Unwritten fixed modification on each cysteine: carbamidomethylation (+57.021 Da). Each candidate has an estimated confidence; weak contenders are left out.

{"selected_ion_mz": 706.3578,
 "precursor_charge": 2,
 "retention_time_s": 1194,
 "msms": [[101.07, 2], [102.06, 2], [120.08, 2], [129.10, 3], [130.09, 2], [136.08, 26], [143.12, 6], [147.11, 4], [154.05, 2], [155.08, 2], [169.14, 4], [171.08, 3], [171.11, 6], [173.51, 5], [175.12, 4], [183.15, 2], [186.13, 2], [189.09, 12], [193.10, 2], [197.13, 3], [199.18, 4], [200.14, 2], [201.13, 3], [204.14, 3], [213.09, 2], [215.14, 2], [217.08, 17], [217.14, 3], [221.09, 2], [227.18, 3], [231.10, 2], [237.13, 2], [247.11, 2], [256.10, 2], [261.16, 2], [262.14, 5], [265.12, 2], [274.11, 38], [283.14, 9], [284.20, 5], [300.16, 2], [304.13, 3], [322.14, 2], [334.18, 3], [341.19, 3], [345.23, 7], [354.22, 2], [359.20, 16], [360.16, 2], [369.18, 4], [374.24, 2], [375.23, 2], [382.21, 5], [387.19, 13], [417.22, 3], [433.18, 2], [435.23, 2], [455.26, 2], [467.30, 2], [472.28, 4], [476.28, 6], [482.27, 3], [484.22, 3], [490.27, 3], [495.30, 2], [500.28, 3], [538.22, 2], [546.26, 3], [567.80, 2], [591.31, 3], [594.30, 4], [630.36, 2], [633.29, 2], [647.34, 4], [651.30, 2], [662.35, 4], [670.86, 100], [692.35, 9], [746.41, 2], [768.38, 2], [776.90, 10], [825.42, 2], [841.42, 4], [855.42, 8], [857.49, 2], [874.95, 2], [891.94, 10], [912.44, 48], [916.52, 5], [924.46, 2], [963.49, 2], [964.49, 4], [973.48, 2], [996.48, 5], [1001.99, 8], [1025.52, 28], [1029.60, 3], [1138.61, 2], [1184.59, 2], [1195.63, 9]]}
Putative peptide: SEGLLGYTDTIDK
Posterior probability: 99%
Matched intensity: 53%; Protein: Glutamate synthase [NADH] (GLT1, Q12680); Position in protein: 645-657; Protein's organism: Saccharomyces cerevisiae; Precursor neutral mass: 1410.701 Da
Peak labels:
102.06: immonium E
129.10: y1-H2O
130.09: y1-NH3
136.08: immonium Y
143.12: internal-GL-CO
147.11: y1
171.11: internal-GL
189.09: a2
193.10: internal-GY-CO
197.13: internal-TI-H2O
199.18: internal-LL-CO
215.14: internal-TI
217.08: b2
221.09: internal-GY
227.18: internal-LL
237.13: internal-YT-CO
247.11: internal-YT-H2O
256.10: b3-H2O
262.14: y2
265.12: internal-YT
274.11: b3
284.20: internal-GLL
300.16: internal-EGL
304.13: internal-GYT-H2O
322.14: internal-GYT
334.18: internal-LGY
359.20: a4
369.18: b4-H2O
375.23: y3
387.19: b4
435.23: internal-LGYT
472.28: a5
476.28: y4
482.27: b5-H2O
500.28: b5
591.31: y5
692.35: y6
855.42: y7
912.44: y8
1025.52: y9
1138.61: y10
1195.63: y11

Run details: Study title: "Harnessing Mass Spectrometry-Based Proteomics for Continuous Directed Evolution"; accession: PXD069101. The biological source of the sample is Saccharomyces cerevisiae. Experimental condition: method: nano C18 LC, Orbitrap Fusion DDA, label-free. Cleavage enzyme: trypsin. Ions fragmented via HCD.